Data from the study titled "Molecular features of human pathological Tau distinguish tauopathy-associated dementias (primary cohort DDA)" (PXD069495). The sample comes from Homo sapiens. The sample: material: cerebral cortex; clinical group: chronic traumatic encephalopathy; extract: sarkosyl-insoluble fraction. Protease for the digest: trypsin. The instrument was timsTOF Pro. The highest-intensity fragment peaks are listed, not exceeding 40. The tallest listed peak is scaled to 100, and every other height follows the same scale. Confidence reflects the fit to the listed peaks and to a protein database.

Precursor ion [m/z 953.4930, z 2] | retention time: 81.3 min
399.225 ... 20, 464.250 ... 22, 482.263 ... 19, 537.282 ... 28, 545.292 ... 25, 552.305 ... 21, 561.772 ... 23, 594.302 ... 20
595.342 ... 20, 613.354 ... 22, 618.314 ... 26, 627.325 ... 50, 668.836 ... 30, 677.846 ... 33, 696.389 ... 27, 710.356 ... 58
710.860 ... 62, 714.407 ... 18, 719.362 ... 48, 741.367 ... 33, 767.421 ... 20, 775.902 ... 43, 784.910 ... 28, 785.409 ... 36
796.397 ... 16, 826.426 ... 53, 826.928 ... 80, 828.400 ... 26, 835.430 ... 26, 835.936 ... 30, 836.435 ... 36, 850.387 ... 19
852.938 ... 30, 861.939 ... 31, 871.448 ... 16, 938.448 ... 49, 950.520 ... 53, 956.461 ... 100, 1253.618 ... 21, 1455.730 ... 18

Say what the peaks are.
y5+ (552.305) | y9+ (950.520) | b5+ (537.282) | b6+ +G (594.302) | b7+ +F (741.367) | b8+ +S (828.400) | b9+ +Q (956.461) | b12+ +PSL (1253.618) | b12++ (627.325) | b13++ +T (677.846) | b14+ +T (1455.730) | b15++ +L (784.910) | b16++ +T (835.430) | b9-H2O+ (938.448) | b11-H2O++ (561.772) | b12-H2O++ (618.314) | b13-H2O++ (668.836) | b14-H2O++ (719.362) | b15-H2O++ (775.902) | b16-H2O++ (826.426) | b16-NH3++ (826.928) | b17-H2O++ (861.939) | internal PSLT (399.225) | internal PSLTTL (613.354) | b15++ 13C (785.409) | b16++ 13C (835.936) | b16++ 13C2 (836.435)

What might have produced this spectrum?
TLHGQGFSQPSLTTLTAF
Est. probability: 99%
Other candidates: none

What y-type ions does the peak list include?
y5 and y9.

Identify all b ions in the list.
b5, b6, b7, b8, b9, b12, b13, b14, b15 and b16.

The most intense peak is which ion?
m/z 956.461 is assigned as b9+, that is, the first 9 residues (TLHGQGFSQ), charge 1+.